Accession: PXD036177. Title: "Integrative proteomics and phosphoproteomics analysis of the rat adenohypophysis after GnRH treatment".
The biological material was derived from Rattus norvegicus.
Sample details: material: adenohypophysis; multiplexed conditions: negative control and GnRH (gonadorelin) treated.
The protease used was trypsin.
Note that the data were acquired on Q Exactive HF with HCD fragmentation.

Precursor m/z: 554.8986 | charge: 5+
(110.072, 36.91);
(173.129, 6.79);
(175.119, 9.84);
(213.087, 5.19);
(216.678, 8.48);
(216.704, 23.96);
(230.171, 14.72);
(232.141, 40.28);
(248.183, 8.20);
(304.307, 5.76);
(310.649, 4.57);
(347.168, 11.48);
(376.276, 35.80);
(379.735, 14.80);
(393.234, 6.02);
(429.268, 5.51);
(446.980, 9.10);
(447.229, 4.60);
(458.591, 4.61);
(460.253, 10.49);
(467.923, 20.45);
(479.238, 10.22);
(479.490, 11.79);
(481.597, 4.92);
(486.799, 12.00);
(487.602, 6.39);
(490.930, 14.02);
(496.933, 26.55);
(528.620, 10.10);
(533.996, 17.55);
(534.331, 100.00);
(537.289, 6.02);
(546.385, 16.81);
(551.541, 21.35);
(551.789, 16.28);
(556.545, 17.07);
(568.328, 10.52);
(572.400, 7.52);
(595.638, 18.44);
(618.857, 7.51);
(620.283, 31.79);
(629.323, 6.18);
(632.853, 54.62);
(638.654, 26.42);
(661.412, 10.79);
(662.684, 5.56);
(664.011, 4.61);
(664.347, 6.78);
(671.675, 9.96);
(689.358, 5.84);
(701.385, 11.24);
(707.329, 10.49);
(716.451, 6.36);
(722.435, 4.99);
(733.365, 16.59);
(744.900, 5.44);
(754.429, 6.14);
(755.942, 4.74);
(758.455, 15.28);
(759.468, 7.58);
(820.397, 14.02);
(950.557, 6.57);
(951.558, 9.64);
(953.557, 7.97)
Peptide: (tmt)-RDC(cam)AVK(tmt)PC(cam)HSDEVPDGIK(tmt)
Certainty: 90%
Competing matches: nothing close
PTMs: a TMT 6/10/11-plex tag on the N-terminus, carbamidomethylation on C3, a TMT 6/10/11-plex tag on K6, carbamidomethylation on C8 and a TMT 6/10/11-plex tag on K18
Elemental formula: C109[13C]12H199N30[15N]3O36S2
Precursor error: +2.0 ppm
Explained intensity: 23%
Bonds covered: 6 of 17
From protein: ERO1-like protein alpha (Ero1a, Q8R4A1)
Species: Rattus norvegicus
Neutral mass: 2769.457 Da
Residues whose order the peaks leave open: R1-D11, G16-I17
Peak assignments: 376.28 -> y1 | 546.39 -> y3 | 661.41 -> y4 | 758.46 -> y5 | 379.74 -> y5^2 | 429.27 -> y6^2 | 595.64 -> b11^3 | 638.65 -> b12^3 | 671.68 -> b13^3 | 110.07 -> imm H | 230.17 -> intact tag